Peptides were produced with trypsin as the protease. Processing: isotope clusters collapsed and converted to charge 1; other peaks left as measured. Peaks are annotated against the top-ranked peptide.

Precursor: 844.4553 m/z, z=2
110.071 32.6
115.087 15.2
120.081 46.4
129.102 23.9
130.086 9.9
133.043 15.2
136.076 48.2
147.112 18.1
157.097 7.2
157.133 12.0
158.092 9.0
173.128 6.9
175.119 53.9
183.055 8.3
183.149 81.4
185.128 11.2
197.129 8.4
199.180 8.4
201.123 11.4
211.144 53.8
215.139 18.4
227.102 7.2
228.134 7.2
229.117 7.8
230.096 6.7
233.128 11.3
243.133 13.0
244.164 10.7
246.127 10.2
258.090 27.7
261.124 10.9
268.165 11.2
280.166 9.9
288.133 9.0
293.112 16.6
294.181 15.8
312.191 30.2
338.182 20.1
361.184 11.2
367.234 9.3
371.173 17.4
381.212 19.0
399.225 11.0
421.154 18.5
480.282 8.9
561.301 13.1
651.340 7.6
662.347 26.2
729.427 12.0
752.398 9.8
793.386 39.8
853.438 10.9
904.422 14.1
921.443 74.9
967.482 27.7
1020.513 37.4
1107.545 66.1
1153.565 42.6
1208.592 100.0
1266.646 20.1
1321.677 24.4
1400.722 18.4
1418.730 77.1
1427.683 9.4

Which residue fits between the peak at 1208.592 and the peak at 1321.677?
The match is leucine or isoleucine (L/I): gap 113.085, residue mass 113.084.

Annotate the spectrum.
* 175.119 = y1 +R
* 361.184 = y3 +GE
* 561.301 = y5 +SL
* 662.347 = y6 +T
* 793.386 = y7 +M
* 921.443 = y8 +Q
* 1020.513 = y9 +V
* 1107.545 = y10 +S
* 1208.592 = y11 +T
* 1321.677 = y12 +L
* 1418.730 = y13 +P
* 157.097 = b2 +VG
* 367.234 = b4 +IP
* 158.092 = y1-NH3
* 904.422 = y8-NH3
* 1400.722 = y13-H2O
* 129.102 = a2
* 173.128 = internal SL-CO
* 183.149 = internal IP-CO
* 197.129 = internal LT-H2O
* 201.123 = internal SL
* 211.144 = internal IP
* 215.139 = internal LT
* 228.134 = internal VQ
* 268.165 = internal GIP
* 294.181 = internal PLT-H2O
* 312.191 = internal PLT
* 399.225 = internal PLTS

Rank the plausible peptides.
VGIPLTSVQMTSLGER (near certain)

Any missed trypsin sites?
Zero missed sites.

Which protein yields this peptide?
Vacuolar protein sorting-associated protein 16 homolog (LOC118270078, A0A9R0F7I5, Spodoptera frugiperda), residues 428 to 443.

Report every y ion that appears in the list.
y1, y3, y5, y6, y7, y8, y9, y10, y11, y12 and y13.

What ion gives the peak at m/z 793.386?
The identity of the m/z 793.386 peak is y7: the last 7 residues (MTSLGER), charge 1+.